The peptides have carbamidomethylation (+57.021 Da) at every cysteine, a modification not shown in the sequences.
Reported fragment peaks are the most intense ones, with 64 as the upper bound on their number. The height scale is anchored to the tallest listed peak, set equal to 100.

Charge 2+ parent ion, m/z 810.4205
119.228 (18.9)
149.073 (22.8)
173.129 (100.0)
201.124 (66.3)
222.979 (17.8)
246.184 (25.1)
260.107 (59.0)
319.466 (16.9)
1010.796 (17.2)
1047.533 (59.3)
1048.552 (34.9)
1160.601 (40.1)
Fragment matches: 246.184 = y2 | 1047.533 = y10 | 1160.601 = y11 | 201.124 = b2 | 173.129 = a2 | 260.107 = internal-MQ
Best hit: TVMQLSGAQTIEDVK, fairly high
Chemical formula: C68H118N18O25S
Calculated mass: 1618.8236 Da
Error: +1.7 ppm
Explained intensity: 73%
Species: Streptococcus pneumoniae
Observed mass: 1618.826 Da
Residues whose order the peaks leave open: T1-V2, M3-Q4, S6-D13, V14-K15

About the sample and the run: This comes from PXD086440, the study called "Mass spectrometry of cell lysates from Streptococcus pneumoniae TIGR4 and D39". The study's record names Streptococcus pneumoniae TIGR4 and Streptococcus pneumoniae D39. The sample: strain: D39; genotype: wild type; material: cell lysate; extract: size-exclusion fractions 4-5, >10 kDa, SDS-PAGE band. The proteins underwent trypsin digestion. Source instrument: Q Exactive HF.